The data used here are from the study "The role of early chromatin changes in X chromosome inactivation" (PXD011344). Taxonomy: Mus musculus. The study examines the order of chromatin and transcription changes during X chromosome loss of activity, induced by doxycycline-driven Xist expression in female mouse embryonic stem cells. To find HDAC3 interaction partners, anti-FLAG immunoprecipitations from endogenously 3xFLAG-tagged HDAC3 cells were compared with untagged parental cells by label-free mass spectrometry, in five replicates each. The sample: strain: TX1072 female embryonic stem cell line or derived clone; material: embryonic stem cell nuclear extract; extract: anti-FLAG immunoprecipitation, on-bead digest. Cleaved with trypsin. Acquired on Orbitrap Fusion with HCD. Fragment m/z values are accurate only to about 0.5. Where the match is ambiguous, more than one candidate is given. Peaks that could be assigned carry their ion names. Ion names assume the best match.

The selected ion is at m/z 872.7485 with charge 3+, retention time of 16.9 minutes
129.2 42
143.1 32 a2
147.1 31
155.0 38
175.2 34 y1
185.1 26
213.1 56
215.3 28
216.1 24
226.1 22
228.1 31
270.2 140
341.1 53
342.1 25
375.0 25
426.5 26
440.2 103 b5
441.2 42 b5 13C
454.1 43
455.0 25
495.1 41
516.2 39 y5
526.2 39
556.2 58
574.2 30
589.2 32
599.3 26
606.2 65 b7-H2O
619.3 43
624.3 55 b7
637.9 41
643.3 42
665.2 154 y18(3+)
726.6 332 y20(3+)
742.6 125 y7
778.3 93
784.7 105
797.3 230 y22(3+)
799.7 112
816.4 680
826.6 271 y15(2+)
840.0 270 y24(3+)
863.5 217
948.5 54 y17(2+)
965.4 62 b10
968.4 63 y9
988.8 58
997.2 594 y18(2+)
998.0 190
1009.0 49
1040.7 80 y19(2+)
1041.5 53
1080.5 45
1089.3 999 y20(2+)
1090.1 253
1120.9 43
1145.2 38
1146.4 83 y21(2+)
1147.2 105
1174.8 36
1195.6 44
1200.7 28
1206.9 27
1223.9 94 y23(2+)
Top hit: VAGPDPSPEDSPNQRTPEPEAAQAR
Conf.: 99%
Could also be: none close
Modifications: none
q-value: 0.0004
Protein: Ankyrin repeat domain-containing protein SOWAHB (Sowahb, Q8BZW2)
Protein positions: 126-150
Protein's organism: Mus musculus
Measured neutral mass: 2615.224 Da
Residues whose order the peaks leave open: E9-D10, S11-T16, P17-E18, P19-E20, A21-A24